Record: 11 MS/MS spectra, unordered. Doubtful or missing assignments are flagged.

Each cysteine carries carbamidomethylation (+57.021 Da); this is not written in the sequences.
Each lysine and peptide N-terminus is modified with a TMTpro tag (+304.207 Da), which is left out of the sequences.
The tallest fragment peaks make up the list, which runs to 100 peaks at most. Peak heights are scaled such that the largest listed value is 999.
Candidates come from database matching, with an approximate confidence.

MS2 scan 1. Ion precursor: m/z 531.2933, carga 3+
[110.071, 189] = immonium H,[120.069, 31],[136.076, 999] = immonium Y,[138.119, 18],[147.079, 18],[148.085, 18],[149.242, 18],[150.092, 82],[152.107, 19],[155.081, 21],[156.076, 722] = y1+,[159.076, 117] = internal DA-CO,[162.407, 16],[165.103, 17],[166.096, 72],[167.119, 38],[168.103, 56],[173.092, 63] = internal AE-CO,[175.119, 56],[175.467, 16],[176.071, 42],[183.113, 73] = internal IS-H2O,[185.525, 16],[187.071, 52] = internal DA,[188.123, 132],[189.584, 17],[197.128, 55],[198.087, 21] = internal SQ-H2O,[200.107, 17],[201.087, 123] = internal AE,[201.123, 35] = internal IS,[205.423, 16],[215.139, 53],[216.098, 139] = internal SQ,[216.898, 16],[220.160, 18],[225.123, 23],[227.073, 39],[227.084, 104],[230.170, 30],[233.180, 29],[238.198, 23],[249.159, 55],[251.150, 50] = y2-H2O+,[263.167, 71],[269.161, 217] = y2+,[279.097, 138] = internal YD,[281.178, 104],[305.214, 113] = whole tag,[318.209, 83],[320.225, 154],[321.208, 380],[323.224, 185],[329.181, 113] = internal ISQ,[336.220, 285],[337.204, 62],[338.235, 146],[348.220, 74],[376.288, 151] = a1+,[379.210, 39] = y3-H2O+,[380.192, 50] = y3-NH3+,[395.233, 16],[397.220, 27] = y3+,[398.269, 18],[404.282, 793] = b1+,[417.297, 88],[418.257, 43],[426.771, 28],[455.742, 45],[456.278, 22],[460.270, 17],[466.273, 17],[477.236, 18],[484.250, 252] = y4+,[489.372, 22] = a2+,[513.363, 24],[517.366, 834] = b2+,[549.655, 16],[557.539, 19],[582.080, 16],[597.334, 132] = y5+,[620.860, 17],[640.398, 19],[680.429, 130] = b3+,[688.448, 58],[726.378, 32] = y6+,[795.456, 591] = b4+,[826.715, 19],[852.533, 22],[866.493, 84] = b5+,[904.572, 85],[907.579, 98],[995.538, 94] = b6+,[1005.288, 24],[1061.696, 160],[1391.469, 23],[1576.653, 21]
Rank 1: VLYDAEISQIH
How sure: high
Modified residues: only the fixed ones
Monoisotopic mass: 1590.8578 Da
Error: +0.2 ppm
Intensity explained: 64%
Backbone bonds with an ion: 10 of 10
Source protein: Keratin, type II cytoskeletal 2 epidermal (KRT2, P35908)
Taxon: Homo sapiens
Precursor neutral mass: 1590.858 Da
Cleavage: one end was not made by the enzyme

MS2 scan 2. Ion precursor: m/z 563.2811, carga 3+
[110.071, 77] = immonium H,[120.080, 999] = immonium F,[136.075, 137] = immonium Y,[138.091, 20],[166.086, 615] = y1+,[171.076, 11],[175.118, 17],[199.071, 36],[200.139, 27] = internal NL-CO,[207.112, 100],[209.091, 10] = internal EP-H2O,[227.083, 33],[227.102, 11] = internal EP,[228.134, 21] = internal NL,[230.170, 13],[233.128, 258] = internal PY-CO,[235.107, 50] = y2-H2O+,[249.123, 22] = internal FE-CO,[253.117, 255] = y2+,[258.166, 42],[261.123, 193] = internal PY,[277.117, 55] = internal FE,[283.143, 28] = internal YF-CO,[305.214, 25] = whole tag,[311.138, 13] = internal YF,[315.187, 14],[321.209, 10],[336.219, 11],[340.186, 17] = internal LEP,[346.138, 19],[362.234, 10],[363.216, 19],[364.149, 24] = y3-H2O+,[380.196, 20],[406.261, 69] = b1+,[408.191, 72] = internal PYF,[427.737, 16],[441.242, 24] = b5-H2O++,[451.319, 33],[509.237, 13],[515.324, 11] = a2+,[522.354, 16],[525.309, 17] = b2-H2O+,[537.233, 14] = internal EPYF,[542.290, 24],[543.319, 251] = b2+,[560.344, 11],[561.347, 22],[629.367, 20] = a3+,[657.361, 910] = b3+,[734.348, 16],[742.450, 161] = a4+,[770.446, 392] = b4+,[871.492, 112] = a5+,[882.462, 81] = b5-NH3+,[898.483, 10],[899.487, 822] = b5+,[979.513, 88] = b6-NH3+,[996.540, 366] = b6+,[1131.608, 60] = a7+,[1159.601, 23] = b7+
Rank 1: THNLEPYFESF
How sure: high
Modified residues: only the fixed ones
Monoisotopic mass: 1686.8214 Da
Error: +0.0 ppm
Intensity explained: 92%
Backbone bonds with an ion: 9 of 10
Source protein: Keratin, type II cytoskeletal 1 (KRT1, P04264)
Taxon: Homo sapiens
Precursor neutral mass: 1686.821 Da
Cleavage: one end was not made by the enzyme

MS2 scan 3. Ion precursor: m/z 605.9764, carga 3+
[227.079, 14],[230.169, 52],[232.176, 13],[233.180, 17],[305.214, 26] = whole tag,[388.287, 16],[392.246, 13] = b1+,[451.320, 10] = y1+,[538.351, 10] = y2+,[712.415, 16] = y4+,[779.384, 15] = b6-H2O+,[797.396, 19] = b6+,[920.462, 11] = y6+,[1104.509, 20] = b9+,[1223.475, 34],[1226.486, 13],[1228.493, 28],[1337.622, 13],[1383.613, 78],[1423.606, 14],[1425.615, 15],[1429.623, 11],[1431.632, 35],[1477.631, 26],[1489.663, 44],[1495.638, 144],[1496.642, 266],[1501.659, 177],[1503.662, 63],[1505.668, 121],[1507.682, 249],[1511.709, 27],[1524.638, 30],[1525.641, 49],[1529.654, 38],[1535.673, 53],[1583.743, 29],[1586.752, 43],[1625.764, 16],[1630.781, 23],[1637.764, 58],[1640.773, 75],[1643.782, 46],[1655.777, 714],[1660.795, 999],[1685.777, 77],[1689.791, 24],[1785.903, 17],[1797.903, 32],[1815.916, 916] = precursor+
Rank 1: SSSSGSVGESSSK + a sodium ion in place of a proton (+21.982 Da) (site open)
How sure: low
Precursor neutral mass: 1814.907 Da

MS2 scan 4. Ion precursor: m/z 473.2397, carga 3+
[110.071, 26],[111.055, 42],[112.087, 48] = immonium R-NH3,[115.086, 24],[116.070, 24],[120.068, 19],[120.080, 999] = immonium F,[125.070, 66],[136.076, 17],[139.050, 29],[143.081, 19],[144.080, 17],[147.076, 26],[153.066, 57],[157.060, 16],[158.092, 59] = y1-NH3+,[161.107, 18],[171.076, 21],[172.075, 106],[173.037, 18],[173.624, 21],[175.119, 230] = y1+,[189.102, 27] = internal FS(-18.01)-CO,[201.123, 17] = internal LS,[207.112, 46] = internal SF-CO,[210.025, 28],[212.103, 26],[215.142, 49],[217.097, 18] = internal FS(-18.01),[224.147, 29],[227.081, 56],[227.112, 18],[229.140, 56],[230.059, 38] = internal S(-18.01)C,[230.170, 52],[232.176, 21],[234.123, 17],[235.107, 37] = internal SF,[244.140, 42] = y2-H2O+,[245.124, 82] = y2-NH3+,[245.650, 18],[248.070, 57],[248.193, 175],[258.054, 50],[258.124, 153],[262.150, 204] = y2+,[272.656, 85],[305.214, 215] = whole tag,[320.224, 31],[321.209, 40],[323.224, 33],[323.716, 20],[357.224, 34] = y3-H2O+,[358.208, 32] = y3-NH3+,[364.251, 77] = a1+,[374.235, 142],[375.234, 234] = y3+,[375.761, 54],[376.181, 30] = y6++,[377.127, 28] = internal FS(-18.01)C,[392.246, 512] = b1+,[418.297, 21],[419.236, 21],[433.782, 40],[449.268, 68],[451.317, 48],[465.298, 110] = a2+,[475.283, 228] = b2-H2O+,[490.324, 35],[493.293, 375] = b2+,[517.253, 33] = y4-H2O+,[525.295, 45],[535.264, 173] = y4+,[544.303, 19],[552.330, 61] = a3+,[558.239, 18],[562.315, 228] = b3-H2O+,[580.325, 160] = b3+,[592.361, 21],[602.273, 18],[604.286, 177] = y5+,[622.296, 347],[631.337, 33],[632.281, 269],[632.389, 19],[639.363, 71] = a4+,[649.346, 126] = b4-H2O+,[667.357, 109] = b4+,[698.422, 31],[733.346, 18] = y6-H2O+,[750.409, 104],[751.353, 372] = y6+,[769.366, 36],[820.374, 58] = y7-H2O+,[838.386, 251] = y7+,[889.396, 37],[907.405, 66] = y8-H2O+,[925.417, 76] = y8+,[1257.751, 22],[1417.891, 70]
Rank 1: STSSFS(-18.01)CLSR
How sure: medium
Not ruled out: STSS(-18.01)FSCLSR (very low)
These differ only in where the modification sits.
Source protein: Keratin, type II cytoskeletal 2 epidermal (KRT2, P35908)
Taxon: Homo sapiens
Precursor neutral mass: 1416.697 Da

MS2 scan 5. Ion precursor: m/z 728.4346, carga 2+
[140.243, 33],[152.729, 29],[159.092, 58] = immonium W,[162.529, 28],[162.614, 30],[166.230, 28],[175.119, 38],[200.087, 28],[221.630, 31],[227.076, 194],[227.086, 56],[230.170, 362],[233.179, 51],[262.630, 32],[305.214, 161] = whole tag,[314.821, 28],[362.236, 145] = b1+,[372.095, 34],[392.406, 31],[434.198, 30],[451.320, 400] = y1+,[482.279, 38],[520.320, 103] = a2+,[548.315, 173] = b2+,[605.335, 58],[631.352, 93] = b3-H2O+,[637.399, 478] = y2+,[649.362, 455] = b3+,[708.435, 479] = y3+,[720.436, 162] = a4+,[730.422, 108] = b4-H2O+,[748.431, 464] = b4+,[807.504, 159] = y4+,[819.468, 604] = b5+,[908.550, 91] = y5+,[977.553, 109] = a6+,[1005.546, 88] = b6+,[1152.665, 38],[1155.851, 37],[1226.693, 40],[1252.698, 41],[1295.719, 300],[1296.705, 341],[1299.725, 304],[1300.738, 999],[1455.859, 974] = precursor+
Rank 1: GWTVAWK
How sure: high
Modified residues: only the fixed ones
Monoisotopic mass: 1454.8531 Da
Error: +1.1 ppm
Intensity explained: 62%
Backbone bonds with an ion: 6 of 6
Source protein: Streptavidin (P22629)
Taxon: Streptomyces avidinii
Precursor neutral mass: 1454.855 Da
Cleavage: one end was not made by the enzyme

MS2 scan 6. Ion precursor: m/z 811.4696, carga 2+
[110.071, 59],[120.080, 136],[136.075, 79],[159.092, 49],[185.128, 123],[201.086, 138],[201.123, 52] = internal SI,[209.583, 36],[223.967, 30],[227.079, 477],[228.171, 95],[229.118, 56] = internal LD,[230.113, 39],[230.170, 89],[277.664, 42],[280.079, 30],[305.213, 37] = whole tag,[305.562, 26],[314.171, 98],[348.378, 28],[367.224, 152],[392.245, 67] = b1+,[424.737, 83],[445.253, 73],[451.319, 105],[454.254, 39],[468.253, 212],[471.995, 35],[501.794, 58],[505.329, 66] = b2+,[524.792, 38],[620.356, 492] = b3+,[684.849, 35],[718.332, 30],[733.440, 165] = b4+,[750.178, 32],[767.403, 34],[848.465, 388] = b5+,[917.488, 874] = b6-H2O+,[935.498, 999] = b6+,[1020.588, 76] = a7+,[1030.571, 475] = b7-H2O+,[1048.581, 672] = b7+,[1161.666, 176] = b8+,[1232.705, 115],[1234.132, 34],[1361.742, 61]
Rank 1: SLDLDSIINAVR with an M+2 precursor
How sure: high
Modified residues: only the fixed ones
Monoisotopic mass: 1618.9215 Da
Intensity explained: 63%
Backbone bonds with an ion: 8 of 11
Source protein: Keratin, type II cytoskeletal 1b (Krt77, Q6IG01)
Taxon: Rattus norvegicus
Precursor neutral mass: 1620.925 Da (M+2 peak)

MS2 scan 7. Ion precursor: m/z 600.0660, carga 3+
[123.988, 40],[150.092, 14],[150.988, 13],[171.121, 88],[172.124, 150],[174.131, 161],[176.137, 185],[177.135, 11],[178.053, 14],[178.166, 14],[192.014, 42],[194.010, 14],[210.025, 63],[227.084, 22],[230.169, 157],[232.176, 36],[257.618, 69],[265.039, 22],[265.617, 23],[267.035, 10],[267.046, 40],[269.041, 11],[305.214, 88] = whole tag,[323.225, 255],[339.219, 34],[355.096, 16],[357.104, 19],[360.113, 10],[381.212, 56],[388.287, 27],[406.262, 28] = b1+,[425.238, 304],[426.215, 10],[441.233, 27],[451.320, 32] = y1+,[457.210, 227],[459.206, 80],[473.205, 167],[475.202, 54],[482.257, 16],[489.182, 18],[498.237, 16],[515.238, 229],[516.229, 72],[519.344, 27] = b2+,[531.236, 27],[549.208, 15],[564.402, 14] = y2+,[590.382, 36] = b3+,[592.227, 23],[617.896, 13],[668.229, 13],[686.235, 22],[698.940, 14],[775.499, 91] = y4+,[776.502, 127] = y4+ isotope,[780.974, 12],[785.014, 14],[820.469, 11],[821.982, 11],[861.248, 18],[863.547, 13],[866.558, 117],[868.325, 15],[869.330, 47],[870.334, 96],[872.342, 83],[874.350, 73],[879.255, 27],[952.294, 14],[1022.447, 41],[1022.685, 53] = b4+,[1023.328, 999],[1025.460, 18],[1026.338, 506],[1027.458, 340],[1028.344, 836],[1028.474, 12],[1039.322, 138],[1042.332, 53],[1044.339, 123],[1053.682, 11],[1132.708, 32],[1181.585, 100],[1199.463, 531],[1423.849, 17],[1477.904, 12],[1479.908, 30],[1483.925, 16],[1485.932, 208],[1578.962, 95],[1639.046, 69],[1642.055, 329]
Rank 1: TLAKPNLK with an M+1 precursor
How sure: medium
Precursor neutral mass: 1797.176 Da (M+1 peak)

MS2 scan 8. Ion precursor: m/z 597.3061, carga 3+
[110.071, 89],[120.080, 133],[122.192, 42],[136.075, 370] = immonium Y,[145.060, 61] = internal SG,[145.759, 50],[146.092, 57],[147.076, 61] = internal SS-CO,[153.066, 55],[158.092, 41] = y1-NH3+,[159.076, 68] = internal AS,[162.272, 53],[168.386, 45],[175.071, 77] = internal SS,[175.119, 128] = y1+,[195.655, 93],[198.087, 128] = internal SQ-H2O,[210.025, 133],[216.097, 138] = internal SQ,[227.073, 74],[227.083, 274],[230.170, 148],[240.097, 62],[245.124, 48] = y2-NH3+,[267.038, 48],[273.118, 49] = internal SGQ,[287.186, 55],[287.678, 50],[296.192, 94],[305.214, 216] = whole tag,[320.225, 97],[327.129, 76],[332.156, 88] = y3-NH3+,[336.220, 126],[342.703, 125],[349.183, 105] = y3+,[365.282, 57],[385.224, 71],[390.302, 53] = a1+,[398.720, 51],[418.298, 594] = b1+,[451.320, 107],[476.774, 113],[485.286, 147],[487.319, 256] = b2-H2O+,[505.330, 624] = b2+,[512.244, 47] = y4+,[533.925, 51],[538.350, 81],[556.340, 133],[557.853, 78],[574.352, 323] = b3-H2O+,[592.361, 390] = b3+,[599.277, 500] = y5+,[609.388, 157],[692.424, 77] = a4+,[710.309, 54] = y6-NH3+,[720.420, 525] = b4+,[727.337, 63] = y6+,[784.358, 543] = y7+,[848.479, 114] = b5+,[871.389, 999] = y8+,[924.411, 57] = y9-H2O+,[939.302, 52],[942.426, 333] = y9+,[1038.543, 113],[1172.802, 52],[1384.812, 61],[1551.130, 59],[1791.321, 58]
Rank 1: LSSQQASGQSYSSR
How sure: high
Modified residues: only the fixed ones
Monoisotopic mass: 1788.8927 Da
Error: +2.1 ppm
Intensity explained: 68%
Backbone bonds with an ion: 12 of 13
Source protein: Keratin, type I cytoskeletal 16 (KRT16, P08779)
Taxon: Homo sapiens
Precursor neutral mass: 1788.896 Da
Cleavage: one end was not made by the enzyme

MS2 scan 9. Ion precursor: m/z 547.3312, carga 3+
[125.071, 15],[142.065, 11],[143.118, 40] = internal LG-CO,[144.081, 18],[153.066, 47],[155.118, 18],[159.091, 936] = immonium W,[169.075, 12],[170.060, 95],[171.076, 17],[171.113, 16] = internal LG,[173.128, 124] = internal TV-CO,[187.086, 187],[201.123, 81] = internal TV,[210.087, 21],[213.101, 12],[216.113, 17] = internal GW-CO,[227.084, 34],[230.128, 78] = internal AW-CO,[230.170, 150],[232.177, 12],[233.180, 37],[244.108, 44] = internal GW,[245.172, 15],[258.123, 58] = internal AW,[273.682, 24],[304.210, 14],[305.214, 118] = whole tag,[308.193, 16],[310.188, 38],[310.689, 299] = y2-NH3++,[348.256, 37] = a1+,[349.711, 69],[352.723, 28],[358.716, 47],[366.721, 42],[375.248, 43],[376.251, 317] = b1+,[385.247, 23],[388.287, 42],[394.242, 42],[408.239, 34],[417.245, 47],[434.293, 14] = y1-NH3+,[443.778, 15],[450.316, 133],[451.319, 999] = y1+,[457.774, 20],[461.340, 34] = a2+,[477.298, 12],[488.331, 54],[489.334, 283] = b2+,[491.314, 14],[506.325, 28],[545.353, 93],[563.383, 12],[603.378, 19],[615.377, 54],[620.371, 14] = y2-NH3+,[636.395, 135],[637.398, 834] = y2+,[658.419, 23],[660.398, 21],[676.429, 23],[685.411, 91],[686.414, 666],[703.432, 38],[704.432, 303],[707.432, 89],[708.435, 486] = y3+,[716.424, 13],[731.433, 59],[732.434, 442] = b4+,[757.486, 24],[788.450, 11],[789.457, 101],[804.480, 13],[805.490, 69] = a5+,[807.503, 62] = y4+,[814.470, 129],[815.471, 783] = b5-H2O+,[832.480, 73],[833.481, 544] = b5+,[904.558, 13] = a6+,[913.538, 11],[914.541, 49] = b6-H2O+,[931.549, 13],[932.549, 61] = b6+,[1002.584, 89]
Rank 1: ALGWTVAWK
How sure: high
Modified residues: only the fixed ones
Monoisotopic mass: 1638.9743 Da
Error: -1.5 ppm
Intensity explained: 66%
Backbone bonds with an ion: 7 of 8
Source protein: Streptavidin (P22629)
Taxon: Streptomyces avidinii
Precursor neutral mass: 1638.972 Da
Cleavage: one end was not made by the enzyme

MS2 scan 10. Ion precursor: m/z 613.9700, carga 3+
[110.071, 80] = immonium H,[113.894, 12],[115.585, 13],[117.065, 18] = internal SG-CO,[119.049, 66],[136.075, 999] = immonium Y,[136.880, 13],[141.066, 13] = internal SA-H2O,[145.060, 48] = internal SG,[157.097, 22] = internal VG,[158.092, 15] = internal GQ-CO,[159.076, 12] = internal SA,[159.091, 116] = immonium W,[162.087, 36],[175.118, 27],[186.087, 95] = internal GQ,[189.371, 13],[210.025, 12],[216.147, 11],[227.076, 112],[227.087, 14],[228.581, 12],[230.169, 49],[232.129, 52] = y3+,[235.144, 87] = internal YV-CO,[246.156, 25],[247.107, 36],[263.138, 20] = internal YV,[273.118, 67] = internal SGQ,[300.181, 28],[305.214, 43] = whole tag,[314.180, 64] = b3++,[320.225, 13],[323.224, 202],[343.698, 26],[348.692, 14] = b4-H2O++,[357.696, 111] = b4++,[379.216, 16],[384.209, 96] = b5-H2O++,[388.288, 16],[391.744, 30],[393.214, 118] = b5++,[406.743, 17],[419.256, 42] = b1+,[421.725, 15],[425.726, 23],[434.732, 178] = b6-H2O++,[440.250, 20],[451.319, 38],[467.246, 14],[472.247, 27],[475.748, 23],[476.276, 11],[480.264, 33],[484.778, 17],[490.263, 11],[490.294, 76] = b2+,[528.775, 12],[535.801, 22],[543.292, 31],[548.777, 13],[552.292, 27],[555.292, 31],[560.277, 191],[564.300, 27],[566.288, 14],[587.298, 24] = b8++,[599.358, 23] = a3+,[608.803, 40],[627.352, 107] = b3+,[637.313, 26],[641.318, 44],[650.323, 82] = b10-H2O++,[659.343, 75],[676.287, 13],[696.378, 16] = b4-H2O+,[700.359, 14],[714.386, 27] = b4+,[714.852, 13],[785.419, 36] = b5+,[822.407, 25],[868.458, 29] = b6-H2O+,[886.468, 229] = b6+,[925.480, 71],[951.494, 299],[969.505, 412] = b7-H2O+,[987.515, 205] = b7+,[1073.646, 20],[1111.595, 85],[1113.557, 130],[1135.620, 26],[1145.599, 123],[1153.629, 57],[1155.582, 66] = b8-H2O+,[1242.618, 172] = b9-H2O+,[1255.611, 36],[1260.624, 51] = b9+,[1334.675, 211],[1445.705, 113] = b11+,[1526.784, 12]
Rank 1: NAHSATTWSGQYVGG
How sure: high
Modified residues: only the fixed ones
Monoisotopic mass: 1838.8872 Da
Error: +0.5 ppm
Intensity explained: 59%
Backbone bonds with an ion: 11 of 14
Source protein: Streptavidin (P22629)
Taxon: Streptomyces avidinii
Precursor neutral mass: 1838.888 Da
Cleavage: one end was not made by the enzyme

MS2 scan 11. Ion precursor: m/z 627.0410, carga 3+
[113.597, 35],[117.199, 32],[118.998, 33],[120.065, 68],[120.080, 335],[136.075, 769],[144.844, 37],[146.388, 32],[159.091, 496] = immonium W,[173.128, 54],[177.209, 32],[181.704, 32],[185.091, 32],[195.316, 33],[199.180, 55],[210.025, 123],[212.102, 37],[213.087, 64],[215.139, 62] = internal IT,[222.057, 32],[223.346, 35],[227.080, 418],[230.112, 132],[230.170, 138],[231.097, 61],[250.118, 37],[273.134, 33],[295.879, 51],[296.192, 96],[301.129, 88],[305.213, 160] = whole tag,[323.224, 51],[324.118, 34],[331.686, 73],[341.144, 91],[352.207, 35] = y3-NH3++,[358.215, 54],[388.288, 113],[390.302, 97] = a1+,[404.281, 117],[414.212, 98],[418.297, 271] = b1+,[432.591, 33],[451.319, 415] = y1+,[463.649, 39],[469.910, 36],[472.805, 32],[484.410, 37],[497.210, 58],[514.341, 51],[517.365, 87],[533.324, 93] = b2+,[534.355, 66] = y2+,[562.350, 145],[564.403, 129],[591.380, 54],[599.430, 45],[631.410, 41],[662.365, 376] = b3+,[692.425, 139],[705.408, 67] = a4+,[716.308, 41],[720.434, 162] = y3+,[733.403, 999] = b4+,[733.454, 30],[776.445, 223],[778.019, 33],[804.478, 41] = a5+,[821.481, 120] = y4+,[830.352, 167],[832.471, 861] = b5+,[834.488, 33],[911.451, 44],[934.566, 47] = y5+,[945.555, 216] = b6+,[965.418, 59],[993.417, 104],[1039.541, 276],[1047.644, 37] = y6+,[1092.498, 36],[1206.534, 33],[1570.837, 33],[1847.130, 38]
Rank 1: IDEAVLITWT(-18.01)K
How sure: fairly high
Modified residues: dehydration on T10
Monoisotopic mass: 1878.1112 Da
Error: -5.3 ppm
Intensity explained: 45%
Backbone bonds with an ion: 10 of 10
Source protein: Hexokinase-1 (Hk1, P05708)
Taxon: Rattus norvegicus
Precursor neutral mass: 1878.101 Da

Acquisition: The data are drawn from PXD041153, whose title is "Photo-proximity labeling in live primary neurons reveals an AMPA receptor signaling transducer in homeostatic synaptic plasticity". The sample originates from Rattus norvegicus. Photo-proximity labeling with antibody-conjugated flavin photocatalysts was used in live primary rat neurons to biotinylate and recover proteins near the GluA1 subunit of AMPA receptors. Enriched proteins were quantified by TMT multiplexed proteomics to find interactors, leading to a calcium sensor involved in homeostatic plasticity. Protease for the digest: trypsin. Spectrometer: Orbitrap Exploris 480. Fragment peaks have been charge-reduced to 1+ wherever their charge could be determined.